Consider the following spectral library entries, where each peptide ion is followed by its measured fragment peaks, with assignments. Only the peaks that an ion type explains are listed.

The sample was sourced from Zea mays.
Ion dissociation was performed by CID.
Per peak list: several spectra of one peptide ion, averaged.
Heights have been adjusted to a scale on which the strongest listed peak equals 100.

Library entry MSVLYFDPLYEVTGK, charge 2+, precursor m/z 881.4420
<peaks>
300.132 [56] <b3-18>
318.141 [47] <b3>
403.229 [21] <a4>
431.227 [53] <b4>
463.249 [14] <int(SVLY)>
533.285 [21] <y5>
566.294 [23] <a5>
576.274 [30] <b5-18>
594.286 [41] <b5>
696.345 [24] <y6>
723.347 [20] <b6-18>
741.354 [15] <b6>
856.379 [28] <b7>
906.480 [94] <y8>
1021.506 [77] <y9>
1168.573 [100] <y10>
1331.637 [48] <y11>
1444.722 [18] <y12>
</peaks>
Match probability: 0.99

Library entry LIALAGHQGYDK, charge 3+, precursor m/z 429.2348
<peaks>
262.134 [15] <y2>
374.164 [31] <y6(2+)>
379.204 [17] <int(LAGH)>
394.183 [17] <y7-17(2+)>
425.200 [17] <y3>
438.201 [16] <y8(2+)>
482.218 [20] <y4>
494.735 [13] <y9(2+)>
530.250 [17] <y10(2+)>
578.294 [18] <y11-17(2+)>
592.262 [17] <y5-18>
593.246 [16] <y5-17>
610.266 [50] <y5>
747.335 [11] <y6>
804.355 [52] <y7>
875.389 [100] <y8>
1059.516 [14] <y10>
</peaks>
Match probability: 0.99